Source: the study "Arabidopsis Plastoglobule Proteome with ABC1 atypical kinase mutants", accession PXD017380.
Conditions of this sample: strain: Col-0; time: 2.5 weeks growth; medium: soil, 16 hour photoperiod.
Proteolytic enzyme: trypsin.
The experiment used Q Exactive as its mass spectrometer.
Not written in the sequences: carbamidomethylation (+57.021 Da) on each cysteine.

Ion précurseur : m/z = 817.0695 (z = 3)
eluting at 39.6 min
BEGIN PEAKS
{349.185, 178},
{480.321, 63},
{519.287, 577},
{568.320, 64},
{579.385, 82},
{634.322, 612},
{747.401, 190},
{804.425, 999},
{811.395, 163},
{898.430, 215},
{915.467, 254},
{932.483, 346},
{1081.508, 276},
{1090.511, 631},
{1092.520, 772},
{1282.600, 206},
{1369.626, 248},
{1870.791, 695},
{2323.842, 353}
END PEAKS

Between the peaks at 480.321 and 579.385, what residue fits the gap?
The gap equals 99.064 and corresponds to valine (V), which has a residue mass of 99.068.

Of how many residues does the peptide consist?
23 amino acid residues.

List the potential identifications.
GLVPLVGSNNESW(+3.99)CQGLDGLSSR, fairly confident

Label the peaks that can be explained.
y3 at 349.185, b5 at 480.321, y5 at 519.287, b6 at 579.385, y6 at 634.322, y7 at 747.401, y8 at 804.425, parent-NH3 3+ at 811.395, y9-NH3 at 915.467, y9 at 932.483, y20-H2O 2+ at 1081.508, y20 2+ at 1090.511, y10 at 1092.520, y11 at 1282.600, y12 at 1369.626, y17 at 1870.791